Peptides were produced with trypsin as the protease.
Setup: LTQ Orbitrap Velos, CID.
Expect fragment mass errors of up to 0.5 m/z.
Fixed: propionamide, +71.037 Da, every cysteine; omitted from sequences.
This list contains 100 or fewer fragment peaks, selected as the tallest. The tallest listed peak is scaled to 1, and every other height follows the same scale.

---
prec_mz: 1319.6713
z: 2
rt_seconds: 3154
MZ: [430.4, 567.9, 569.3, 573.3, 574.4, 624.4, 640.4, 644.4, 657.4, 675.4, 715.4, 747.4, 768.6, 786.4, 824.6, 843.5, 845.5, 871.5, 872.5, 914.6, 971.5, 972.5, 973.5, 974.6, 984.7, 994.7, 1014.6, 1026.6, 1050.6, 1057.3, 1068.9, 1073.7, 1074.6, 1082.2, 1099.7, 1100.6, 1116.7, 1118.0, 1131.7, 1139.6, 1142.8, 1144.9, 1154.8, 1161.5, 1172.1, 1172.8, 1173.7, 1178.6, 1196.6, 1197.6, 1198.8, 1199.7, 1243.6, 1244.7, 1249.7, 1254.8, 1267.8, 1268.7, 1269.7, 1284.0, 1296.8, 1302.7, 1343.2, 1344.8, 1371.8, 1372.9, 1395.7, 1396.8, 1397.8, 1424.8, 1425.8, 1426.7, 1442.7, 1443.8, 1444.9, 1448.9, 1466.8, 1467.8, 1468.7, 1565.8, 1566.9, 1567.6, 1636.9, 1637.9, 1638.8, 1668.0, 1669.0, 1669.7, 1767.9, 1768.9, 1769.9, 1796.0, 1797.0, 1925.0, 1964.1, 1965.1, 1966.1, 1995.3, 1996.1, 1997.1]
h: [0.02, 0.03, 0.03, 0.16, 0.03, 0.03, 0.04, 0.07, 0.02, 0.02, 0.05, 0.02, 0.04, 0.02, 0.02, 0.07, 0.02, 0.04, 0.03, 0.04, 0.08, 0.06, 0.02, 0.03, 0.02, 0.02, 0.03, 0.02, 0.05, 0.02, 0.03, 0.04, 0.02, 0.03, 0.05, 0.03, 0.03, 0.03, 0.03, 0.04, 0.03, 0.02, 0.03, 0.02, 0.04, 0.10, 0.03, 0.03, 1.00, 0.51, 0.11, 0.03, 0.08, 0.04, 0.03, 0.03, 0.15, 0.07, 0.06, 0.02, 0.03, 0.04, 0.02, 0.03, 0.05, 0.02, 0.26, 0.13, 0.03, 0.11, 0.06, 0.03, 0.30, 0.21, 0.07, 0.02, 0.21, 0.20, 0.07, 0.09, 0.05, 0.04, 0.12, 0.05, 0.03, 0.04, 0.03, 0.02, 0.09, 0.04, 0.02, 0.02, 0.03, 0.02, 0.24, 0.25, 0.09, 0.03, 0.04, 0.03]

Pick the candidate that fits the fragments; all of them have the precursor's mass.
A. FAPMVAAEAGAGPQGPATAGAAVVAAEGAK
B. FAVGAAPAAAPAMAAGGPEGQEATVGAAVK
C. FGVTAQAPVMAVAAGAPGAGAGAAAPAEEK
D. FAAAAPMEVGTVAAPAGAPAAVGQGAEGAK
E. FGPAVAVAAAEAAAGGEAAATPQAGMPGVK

Answer: C

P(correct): 0.98
Explained peaks: y5 = 573.3, y5+i = 574.4, y6 = 644.4, b7-H2O = 657.4, b7 = 675.4, y7 = 715.4, y8 = 786.4, y9 = 843.5, b9 = 871.5, y10 = 914.6, y11 = 971.5, y11+i = 972.5, a10 = 974.6, y13 = 1099.7, y13+i = 1100.6, b12 = 1172.8, b12+i = 1173.7, y14-H2O = 1178.6, y14 = 1196.6, y14+i = 1197.6, b13 = 1243.6, b13+i = 1244.7, y15-H2O = 1249.7, y15 = 1267.8, y15+i = 1268.7, b14-H2O = 1296.8, b15 = 1371.8, b15+i = 1372.9, y17 = 1395.7, y17+i = 1396.8, b16-H2O = 1424.8, b16 = 1442.7, b16+i = 1443.8, y18 = 1466.8, y18+i = 1467.8, y19 = 1565.8, y19+i = 1566.9, y20 = 1636.9, y20+i = 1637.9, b19 = 1668.0, b19+i = 1669.0, y21 = 1767.9, y21+i = 1768.9, b21 = 1796.0, b21+i = 1797.0, y23 = 1964.1, y23+i = 1965.1